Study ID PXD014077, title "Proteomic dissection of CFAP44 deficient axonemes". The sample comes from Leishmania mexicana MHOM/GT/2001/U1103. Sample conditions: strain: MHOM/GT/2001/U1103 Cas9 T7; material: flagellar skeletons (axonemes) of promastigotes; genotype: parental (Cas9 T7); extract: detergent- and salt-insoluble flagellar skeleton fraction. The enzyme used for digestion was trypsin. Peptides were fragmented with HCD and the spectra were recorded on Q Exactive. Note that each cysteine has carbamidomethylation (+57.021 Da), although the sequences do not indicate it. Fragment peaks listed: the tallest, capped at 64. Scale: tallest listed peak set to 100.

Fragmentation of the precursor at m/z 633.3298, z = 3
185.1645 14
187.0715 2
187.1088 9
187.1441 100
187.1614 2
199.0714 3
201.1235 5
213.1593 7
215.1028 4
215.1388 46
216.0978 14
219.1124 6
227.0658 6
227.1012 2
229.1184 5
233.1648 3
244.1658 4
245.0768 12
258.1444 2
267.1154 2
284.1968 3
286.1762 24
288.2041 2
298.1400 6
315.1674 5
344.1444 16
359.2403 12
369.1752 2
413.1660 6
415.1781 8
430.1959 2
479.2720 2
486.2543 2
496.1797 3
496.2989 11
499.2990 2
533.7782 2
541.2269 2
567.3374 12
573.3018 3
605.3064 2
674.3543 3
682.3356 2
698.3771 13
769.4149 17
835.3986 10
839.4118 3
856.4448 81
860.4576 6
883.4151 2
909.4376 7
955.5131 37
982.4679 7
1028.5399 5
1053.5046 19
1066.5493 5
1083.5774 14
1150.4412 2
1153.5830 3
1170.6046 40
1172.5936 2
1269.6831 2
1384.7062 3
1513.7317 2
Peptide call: TLAVEDVSQVSAMAHALR (confidence 99%)
Calculated monoisotopic mass: 1896.9727 Da
Intensity explained: 78%
Bonds covered: 15 of 17
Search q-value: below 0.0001
From protein: TOG domain-containing protein (LMXM_18_0820, E9ARL9)
Residues: 969-986
Neutral mass: 1896.968 Da
Order not shown by the fragments: T1-L2, L17-R18
Peaks accounted for:
185.1645 14 ?
187.0715 2 ?
187.1088 9 internal-VS
187.1441 100 a2
187.1614 2 ?
199.0714 3 ?
201.1235 5 internal-VE-CO
213.1593 7 ?
215.1028 4 internal-DV
215.1388 46 b2
216.0978 14 internal-SQ
219.1124 6 ?
227.0658 6 internal-ED-H2O
227.1012 2 ?
229.1184 5 internal-VE
233.1648 3 ?
244.1658 4 ?
245.0768 12 internal-ED
258.1444 2 internal-VSA
267.1154 2 ?
284.1968 3 internal-LAV
286.1762 24 b3
288.2041 2 y2
298.1400 6 ?
315.1674 5 internal-VSQ
344.1444 16 internal-VED
359.2403 12 y3
369.1752 2 ?
413.1660 6 ?
415.1781 8 ?
430.1959 2 internal-DVSQ
479.2720 2 y4-NH3
486.2543 2 ?
496.1797 3 ?
496.2989 11 y4
499.2990 2 ?
533.7782 2 y10-NH3^2+
541.2269 2 ?
567.3374 12 y5
573.3018 3 ?
605.3064 2 ?
674.3543 3 ?
682.3356 2 ?
698.3771 13 y6
769.4149 17 y7
835.3986 10 ?
839.4118 3 y8-NH3
856.4448 81 y8
860.4576 6 ?
883.4151 2 ?
909.4376 7 ?
955.5131 37 y9
982.4679 7 ?
1028.5399 5 ?
1053.5046 19 ?
1066.5493 5 y10-NH3
1083.5774 14 y10
1150.4412 2 ?
1153.5830 3 y11-NH3
1170.6046 40 y11
1172.5936 2 ?
1269.6831 2 y12
1384.7062 3 y13
1513.7317 2 y14